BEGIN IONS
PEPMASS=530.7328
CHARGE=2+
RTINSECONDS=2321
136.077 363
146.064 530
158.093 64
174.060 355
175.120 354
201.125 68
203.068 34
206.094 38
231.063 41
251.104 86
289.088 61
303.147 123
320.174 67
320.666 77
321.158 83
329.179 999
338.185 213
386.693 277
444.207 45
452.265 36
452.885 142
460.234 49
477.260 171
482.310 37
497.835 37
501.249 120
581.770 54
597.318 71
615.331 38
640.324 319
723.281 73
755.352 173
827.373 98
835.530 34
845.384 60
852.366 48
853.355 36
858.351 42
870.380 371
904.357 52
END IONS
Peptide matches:
- [Acetyl]-MDDYRYR | very strong, 99%
Theoretical neutral mass: 1059.4444 Da
Error: +6.3 ppm
Intensity explained: 79%
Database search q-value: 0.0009
From protein: Synaptic vesicle glycoprotein 2B (Sv2b, Q8BG39)
Protein positions: 1-7
Species: Mus musculus
Order taken from the database: Y4-R5
Peak labels:
329.179 y4²⁺
146.064 a1
870.380 y6-NH3
136.077 imm(Y)
174.060 b1
175.120 y1
640.324 y4-NH3
386.693 y5²⁺
338.185 y2
755.352 y5-NH3
477.260 y3-NH3
321.158 y2-NH3
320.666 y4-NH3²⁺
723.281 b5
320.174 y2-H2O
158.093 y1-NH3
289.088 b2
444.207 y6²⁺
231.063 internal DD
203.068 internal DD-CO

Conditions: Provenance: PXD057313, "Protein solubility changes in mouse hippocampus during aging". Organism(s): Mus musculus. Conditions of this sample: run type: fraction series; material: hippocampus; fraction: 8. The enzyme used for digestion was trypsin. Acquired on Orbitrap Exploris 480 with HCD.